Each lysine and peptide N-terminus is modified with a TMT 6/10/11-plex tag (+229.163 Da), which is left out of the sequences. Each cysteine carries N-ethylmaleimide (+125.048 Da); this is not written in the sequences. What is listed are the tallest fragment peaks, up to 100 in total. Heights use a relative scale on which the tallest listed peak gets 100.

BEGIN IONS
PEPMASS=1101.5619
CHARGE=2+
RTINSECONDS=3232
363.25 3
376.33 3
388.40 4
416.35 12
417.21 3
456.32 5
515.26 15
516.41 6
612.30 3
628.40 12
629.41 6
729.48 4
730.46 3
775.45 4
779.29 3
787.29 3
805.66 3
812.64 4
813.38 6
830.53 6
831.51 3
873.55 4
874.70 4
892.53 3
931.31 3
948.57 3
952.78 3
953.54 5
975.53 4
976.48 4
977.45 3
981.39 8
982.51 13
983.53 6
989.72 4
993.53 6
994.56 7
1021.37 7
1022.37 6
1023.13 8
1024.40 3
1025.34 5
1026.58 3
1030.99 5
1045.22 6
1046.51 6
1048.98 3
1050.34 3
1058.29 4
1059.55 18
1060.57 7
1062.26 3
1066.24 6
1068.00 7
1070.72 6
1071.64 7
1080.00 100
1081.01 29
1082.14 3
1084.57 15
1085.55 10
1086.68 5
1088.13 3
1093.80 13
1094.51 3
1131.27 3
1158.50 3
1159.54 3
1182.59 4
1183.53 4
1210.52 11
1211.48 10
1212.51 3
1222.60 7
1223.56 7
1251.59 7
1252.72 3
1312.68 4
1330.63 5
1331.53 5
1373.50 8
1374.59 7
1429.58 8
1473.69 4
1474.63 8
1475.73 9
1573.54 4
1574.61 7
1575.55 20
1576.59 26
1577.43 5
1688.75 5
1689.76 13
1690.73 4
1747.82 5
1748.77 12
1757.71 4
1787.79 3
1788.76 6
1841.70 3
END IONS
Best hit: GEVITTYCPANNEPIAR
Confidence: 90%
PTMs: only the fixed ones; Molecular formula: C93[13C]4H153N24[15N]O31S; Calculated mass: 2201.0990 Da; Mass error: +4.7 ppm; From protein: Alpha-aminoadipic semialdehyde dehydrogenase (Aldh7a1, Q9DBF1); Residues: 63-79; Residues whose order the peaks leave open: G1-E2, P9-A10, N11-E13, P14-R17
Peaks accounted for: 416.35: b2 | 417.21: b2 13C | 456.32: y4 | 515.26: b3 | 516.41: b3 13C | 628.40: b4 | 629.41: b4 13C | 729.48: b5 | 813.38: y7 | 830.53: b6 | 831.51: b6 13C | 975.53: b7-H2O | 981.39: y9 | 993.53: b7 | 1473.69: y12 | 1475.73: a11 | 1574.61: y13

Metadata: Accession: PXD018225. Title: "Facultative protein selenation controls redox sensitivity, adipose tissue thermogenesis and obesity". Sample from Mus musculus. Cleaved with trypsin. The spectra come from LTQ Orbitrap Velos, and fragmentation was by CID. Fragment m/z values are accurate only to about 0.5.